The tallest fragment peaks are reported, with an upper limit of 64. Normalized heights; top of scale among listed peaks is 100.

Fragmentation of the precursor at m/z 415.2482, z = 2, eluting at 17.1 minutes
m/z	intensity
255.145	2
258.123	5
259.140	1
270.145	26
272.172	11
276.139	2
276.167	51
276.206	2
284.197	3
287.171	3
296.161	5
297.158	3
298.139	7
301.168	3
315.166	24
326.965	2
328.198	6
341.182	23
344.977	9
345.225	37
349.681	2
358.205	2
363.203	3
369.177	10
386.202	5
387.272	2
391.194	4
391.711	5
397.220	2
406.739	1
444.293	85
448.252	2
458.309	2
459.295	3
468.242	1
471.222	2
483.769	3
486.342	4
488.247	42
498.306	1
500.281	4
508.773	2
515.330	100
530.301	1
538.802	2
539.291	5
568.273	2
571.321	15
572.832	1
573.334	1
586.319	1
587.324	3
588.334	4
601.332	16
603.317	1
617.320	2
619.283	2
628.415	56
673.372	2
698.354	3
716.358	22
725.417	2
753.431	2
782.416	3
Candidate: QKQ[Deamidated]VGIR
Confidence: about even, 60%
Lower-ranked matches: DAKAVVAR - less likely, 5%; something unlisted - less likely, 35%
More than one sequence is compatible with the scan.
Measured neutral mass: 828.482 Da
Interpreted peaks (first sequence):
y5++: 287.171
y3: 345.225
a3: 358.205
b3-NH3: 369.177
b3: 386.202
p-NH3++: 406.739
y4: 444.293
b4-NH3: 468.242
y5: 573.334

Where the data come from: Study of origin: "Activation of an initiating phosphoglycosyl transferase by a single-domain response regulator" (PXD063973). The specimen is from Myxococcus xanthus DK 1622. The sample: strain: DK1622 background; material: cells. Protease used: trypsin. Tandem mass spectra were obtained on Orbitrap Exploris 480 by means of HCD fragmentation.